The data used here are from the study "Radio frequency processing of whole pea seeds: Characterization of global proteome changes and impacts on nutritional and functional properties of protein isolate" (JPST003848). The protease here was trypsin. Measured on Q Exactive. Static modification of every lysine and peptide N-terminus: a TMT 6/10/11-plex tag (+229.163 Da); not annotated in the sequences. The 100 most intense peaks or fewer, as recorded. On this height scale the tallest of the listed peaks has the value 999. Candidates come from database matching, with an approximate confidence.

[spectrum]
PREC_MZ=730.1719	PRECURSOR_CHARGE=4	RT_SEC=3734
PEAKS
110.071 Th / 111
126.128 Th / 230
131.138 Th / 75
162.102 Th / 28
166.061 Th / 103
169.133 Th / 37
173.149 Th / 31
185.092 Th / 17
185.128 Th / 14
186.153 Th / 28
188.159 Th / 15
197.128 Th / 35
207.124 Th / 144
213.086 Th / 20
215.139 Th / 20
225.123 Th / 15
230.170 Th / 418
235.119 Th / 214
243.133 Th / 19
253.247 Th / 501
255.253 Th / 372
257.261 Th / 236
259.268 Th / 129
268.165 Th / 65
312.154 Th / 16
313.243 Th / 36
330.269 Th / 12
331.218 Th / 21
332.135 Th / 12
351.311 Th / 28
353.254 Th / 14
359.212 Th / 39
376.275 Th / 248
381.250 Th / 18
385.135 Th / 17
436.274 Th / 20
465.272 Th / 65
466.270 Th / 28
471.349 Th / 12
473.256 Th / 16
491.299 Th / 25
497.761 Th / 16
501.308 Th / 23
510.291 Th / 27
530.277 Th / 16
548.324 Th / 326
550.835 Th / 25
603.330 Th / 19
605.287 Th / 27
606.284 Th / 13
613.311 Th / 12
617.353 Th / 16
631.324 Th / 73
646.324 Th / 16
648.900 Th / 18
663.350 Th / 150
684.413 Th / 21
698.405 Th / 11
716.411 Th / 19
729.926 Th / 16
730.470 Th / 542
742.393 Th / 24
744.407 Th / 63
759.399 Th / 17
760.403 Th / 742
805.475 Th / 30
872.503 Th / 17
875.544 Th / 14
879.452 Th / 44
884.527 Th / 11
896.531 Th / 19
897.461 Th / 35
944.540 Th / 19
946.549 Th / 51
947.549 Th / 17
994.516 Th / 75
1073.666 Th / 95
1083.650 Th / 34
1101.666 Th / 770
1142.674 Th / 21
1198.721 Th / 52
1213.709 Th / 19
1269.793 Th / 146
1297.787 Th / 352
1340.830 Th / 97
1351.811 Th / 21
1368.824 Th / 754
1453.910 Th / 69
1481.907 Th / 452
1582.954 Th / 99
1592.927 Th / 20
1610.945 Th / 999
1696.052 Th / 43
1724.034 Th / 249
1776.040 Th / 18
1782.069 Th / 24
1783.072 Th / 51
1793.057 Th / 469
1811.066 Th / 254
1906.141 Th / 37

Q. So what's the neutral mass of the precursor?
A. (m/z − 1.00728) × 4 = 2916.658 Da.

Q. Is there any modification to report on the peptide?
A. No modification to report.

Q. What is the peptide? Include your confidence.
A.
* ENGTLKPVAIELSLPHPDGDK - very high, 99%

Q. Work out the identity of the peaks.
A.
110.071 H immonium
126.128 reporter ion
131.138 reporter ion
169.133 internal PV-28
185.092 internal PD-28
185.128 internal AI
197.128 internal PV
207.124 internal PH-28
213.086 internal PD
215.139 internal TL
225.123 internal IE-18
230.170 whole tag
235.119 internal PH
243.133 internal IE
268.165 internal PVA
331.218 a1
359.212 b1
376.275 y1
381.250 internal PVAI
385.135 internal PDGD
471.349 internal LK
473.256 b2
491.299 y2
497.761 y7^2+
510.291 internal PVAIE
530.277 b3
548.324 y3
603.330 a4
613.311 b4-18
631.324 b4
646.324 y4-17
663.350 y4
716.411 a5
742.393 y5-18
744.407 b5
760.403 y5
879.452 y6-18
897.461 y6
994.516 y7
1073.666 a6
1083.650 b6-18
1101.666 b6
1198.721 b7
1269.793 a8
1297.787 b8
1340.830 a9
1368.824 b9
1453.910 a10
1481.907 b10
1582.954 a11
1592.927 b11-18
1610.945 b11
1724.034 b12
1783.072 a13
1793.057 b13-18
1811.066 b13
1906.141 b14-18